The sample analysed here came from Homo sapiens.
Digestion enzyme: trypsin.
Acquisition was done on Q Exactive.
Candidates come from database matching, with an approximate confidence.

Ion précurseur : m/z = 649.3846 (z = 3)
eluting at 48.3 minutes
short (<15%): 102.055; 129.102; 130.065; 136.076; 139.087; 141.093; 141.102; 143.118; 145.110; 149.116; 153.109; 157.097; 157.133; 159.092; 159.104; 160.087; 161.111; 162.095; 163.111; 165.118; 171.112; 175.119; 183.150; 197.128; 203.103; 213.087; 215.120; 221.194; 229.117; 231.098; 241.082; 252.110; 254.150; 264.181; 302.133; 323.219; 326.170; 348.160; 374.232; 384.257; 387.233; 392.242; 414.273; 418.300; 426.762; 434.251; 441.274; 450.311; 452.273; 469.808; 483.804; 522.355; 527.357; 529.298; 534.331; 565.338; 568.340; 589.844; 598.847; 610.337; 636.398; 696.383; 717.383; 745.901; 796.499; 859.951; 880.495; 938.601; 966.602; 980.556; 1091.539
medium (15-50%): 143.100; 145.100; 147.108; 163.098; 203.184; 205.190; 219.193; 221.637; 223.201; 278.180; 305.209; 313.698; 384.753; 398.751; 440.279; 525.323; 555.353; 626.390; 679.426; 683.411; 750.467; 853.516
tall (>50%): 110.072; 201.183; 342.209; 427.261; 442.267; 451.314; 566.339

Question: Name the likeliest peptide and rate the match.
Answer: [iTRAQ8plex]-HLAGLGLTEAIDK[iTRAQ8plex]
Certainty: 99%
Other contenders: -

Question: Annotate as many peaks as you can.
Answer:
102.055: imm(E)
110.072: imm(H)
143.118: int. GL-CO
171.112: int. GL
203.103: int. TE-CO
213.087: int. TE-H2O
221.637: b1++
229.117: int. ID
231.098: int. TE
278.180: b2++
302.133: int. TEA
305.209: tag ion
313.698: b3++
342.209: b4++
398.751: b5++
414.273: a1
427.261: b6++
442.267: b1
451.314: y1
483.804: b7++
525.323: b8-H2O++
527.357: a2
534.331: b8++
555.353: b2
566.339: y2
589.844: b9-H2O++
598.847: b9++
626.390: b3
679.426: y3
683.411: b4
750.467: y4
796.499: b5
853.516: b6
938.601: a7
966.602: b7
980.556: y6

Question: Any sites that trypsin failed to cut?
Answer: Missed sites: 0.

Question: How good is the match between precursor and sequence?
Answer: Compared with the calculated m/z (649.3892), the error amounts to -7.1 ppm.

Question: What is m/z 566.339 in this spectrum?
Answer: m/z 566.339 is identified as y2, representing the last 2 residues (DK), charge 1+.

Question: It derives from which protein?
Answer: Serpin H1 (SERPINH1, P50454), residues 320 to 332.